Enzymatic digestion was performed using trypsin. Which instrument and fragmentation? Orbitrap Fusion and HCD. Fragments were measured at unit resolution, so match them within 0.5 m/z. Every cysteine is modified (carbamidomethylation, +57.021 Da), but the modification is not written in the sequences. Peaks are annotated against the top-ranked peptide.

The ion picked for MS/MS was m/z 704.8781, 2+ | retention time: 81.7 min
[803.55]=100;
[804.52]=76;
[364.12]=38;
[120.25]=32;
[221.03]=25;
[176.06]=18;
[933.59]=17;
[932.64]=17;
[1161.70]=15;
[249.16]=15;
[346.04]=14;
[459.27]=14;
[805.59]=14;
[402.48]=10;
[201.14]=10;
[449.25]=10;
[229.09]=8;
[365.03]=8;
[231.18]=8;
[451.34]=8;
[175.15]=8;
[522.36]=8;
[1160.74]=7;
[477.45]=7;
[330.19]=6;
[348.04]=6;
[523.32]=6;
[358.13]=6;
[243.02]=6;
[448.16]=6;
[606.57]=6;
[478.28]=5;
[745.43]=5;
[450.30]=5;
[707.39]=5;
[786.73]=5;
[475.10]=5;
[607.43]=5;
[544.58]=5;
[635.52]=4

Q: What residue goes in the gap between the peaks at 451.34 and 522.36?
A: They sit 71.02 apart, and that matches alanine (A) (residue mass 71.04).

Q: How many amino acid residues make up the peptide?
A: 12 residues in total.

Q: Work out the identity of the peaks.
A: y1 at 175.15, b2-H2O at 231.18, b2 at 249.16, b3 at 364.12, b3+i at 365.03, y7²⁺ at 402.48, a4 at 449.25, y3 at 451.34, b4-H2O at 459.27, b4 at 477.45, y4 at 522.36, y5 at 635.52, y7 at 803.55, y8 at 932.64, y10 at 1160.74

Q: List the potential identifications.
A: FTDLEPALAYLR, 99%

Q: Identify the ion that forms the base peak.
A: m/z 803.55 is y7: the last 7 residues (PALAYLR), charge 1+.